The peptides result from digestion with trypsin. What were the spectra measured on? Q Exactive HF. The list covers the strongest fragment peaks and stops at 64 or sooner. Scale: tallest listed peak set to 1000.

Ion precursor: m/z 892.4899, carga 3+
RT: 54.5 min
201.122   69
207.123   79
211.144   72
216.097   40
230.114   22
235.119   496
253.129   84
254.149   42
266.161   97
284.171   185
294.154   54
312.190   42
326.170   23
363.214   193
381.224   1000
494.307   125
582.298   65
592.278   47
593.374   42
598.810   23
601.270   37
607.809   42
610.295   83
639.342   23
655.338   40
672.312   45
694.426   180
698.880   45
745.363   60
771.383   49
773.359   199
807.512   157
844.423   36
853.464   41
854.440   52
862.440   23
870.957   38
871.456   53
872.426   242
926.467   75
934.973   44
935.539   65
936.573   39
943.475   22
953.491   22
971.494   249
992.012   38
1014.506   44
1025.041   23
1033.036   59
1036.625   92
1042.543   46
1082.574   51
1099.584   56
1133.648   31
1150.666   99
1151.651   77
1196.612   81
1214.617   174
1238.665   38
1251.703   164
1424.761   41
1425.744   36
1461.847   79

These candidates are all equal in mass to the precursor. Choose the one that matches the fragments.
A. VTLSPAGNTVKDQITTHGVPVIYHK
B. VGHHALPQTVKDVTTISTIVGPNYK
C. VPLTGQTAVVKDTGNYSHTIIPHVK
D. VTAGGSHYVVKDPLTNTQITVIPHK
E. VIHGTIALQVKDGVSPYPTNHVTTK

D
Per candidate, the matched b and y ions number 4 for A, 1 for B, 3 for C, 21 for D and 0 for E.

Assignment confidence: 99%
Marked peaks: {"201.122": "b(2)", "207.123": "internal PH-CO", "211.144": "internal PL", "216.097": "internal TN", "230.114": "internal TQ", "235.119": "internal PH", "254.149": "b(3)-H2O", "266.161": "y(2)-H2O", "284.171": "y(2)", "312.190": "internal PLT", "326.170": "internal DPL", "363.214": "y(3)-H2O", "381.224": "y(3)", "494.307": "y(4)", "582.298": "a(7)", "592.278": "b(7)-H2O", "593.374": "y(5)", "598.810": "b(12)-H2O++", "607.809": "b(12)++", "610.295": "b(7)", "655.338": "internal PLTNTQ", "694.426": "y(6)", "745.363": "a(8)", "773.359": "b(8)", "807.512": "y(7)", "862.440": "b(17)-NH3++", "870.957": "b(17)++", "871.456": "b(17)++ isotope", "872.426": "b(9)", "926.467": "b(18)-NH3++", "934.973": "b(18)++", "953.491": "b(10)-H2O", "971.494": "b(10)", "1033.036": "b(20)-H2O++", "1036.625": "y(9)", "1082.574": "b(11)-NH3", "1099.584": "b(11)", "1133.648": "y(10)-NH3", "1150.666": "y(10)", "1196.612": "b(12)-H2O", "1214.617": "b(12)", "1251.703": "y(11)", "1424.761": "b(14)", "1461.847": "y(13)"}